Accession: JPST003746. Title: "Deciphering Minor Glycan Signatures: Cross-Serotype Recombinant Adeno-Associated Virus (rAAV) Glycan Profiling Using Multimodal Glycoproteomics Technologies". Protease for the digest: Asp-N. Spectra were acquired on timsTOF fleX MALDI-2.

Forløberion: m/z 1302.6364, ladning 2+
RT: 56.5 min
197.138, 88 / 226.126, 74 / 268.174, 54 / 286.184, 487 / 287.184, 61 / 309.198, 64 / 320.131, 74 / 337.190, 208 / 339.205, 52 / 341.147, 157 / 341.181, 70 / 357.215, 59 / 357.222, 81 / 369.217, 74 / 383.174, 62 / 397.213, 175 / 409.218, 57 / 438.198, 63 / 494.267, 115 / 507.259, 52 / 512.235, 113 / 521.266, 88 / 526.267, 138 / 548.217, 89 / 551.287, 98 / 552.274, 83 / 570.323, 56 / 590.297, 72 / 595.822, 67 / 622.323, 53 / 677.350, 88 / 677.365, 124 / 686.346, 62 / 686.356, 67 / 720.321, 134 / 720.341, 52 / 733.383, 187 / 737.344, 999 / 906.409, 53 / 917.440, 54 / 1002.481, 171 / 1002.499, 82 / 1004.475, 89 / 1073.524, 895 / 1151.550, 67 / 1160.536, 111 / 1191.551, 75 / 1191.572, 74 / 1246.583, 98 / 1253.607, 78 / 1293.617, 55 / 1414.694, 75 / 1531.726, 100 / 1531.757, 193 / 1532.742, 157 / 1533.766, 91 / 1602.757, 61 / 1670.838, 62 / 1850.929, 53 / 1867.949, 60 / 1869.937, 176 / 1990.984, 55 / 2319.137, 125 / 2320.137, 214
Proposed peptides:
1. DPQPIGEPPAAPSGVGSLTM[Oxidation]ASGGGAPVA (confidence 90%)
PTMs: oxidation on M20 | Molecular formula: C111H178N30O40S | Calculated mass: 2603.2537 Da | Intensity explained: 49% | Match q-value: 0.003 | Residues whose order the peaks leave open: D1-Q3, G6-E7, P8-A10, P12-V15, G16-L18, T19-M20, A21-G25, P27-A29
Interpreted peaks: 357.215 [y4], 686.346 [y9], 1191.572 [y14], 1531.757 [y18], 1602.757 [y19], 1867.949 [y22], 341.147 [b3], 438.198 [b4], 551.287 [b5], 737.344 [b7], 1002.481 [b10], 1073.524 [b11], 1670.838 [b18], 2319.137 [b26], 339.205 [y4-H2O], 590.297 [b6-H2O], 720.321 [b7-NH3], 1293.617 [precursor-H2O++], 337.190 [int PPAA], 341.181 [int PSGV], 622.323 [int PQPIGE], 2320.137 [b26 isotope]